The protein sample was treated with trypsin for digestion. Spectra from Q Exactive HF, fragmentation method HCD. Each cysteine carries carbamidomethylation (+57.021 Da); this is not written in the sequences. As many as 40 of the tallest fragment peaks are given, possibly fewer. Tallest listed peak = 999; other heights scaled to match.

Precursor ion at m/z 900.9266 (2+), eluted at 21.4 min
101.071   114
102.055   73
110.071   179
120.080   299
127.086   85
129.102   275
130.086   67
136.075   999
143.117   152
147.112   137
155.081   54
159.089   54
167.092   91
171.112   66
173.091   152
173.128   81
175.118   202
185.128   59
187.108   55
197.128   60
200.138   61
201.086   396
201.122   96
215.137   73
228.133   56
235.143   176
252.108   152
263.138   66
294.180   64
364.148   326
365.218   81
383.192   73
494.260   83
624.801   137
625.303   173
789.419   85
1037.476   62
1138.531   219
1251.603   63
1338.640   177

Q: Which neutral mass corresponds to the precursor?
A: Neutral mass = 2 × (m/z − 1.00728) = 1799.839 Da.

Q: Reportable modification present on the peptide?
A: No, none.

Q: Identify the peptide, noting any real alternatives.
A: {"AEYVSITDDEALEAFK": 0.99}

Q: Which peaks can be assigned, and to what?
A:
- immonium E, 102.055
- immonium F, 120.080
- y1-H2O+, 129.102
- y1-NH3+, 130.086
- immonium Y, 136.075
- y1+, 147.112
- a2+, 173.091
- internal SI-CO, 173.128
- internal AL, 185.128
- internal VS, 187.108
- internal IT-H2O, 197.128
- b2+, 201.086
- internal SI, 201.122
- internal IT, 215.137
- internal YV-CO, 235.143
- internal YV, 263.138
- y2+, 294.180
- b3+, 364.148
- y3+, 365.218
- y4+, 494.260
- y7-H2O+, 789.419
- y9+, 1037.476
- y10+, 1138.531
- y11+, 1251.603
- y12+, 1338.640

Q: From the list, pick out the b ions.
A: b2 and b3.

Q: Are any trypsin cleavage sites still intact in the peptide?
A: There are none.